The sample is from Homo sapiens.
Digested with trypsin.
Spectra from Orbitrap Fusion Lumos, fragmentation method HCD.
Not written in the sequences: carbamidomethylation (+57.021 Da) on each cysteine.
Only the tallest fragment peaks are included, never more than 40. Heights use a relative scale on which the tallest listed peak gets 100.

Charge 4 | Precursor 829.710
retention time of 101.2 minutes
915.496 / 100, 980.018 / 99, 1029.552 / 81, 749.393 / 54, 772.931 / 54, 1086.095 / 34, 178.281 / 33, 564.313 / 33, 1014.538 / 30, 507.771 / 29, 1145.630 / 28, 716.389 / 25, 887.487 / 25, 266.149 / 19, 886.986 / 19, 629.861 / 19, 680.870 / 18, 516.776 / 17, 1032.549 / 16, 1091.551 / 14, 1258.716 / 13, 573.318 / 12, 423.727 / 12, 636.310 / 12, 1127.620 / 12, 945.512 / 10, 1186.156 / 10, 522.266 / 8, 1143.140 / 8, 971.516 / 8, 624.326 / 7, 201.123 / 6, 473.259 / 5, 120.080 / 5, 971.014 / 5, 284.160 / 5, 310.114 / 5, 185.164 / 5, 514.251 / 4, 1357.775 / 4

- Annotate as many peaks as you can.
  - y10, 1091.551
- y11(2+), 624.326
- y12(2+), 680.870
- y13(2+), 716.389
- y14(2+), 772.931
- y16(2+), 886.986
- y17(2+), 915.496
- y18(2+), 980.018
- y19(2+), 1029.552
- y20(2+), 1086.095
- y22(2+), 1186.156
- b3, 310.114
- b5, 522.266
- b6, 636.310
- b7, 749.393
- b8(2+), 423.727
- b9, 945.512
- b9(2+), 473.259
- b10, 1032.549
- b10(2+), 516.776
- b11, 1145.630
- b11(2+), 573.318
- b12, 1258.716
- b12(2+), 629.861
- b13, 1357.775
- y18-H2O(2+), 971.014
- b10-H2O, 1014.538
- b10-H2O(2+), 507.771
- b11-H2O, 1127.620
- b11-H2O(2+), 564.313
- int. SL, 201.123
- int. PVS-H2O, 266.149
- int. PVS, 284.160
- immonium F, 120.080
- y16(2+) isotope, 887.487
- y18-H2O(2+) isotope, 971.516

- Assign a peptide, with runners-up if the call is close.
  DGHLVNLPVSLLVEGDIIALRPGQESFASLR
Posterior probability: 99%

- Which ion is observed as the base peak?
  The annotation at m/z 915.496 is y17(2+), which stands for the last 17 residues (GDIIALRPGQESFASLR), charge 2+.

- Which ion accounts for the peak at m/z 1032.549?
  That peak, m/z 1032.549, is b10: the first 10 residues (DGHLVNLPVS), charge 1+.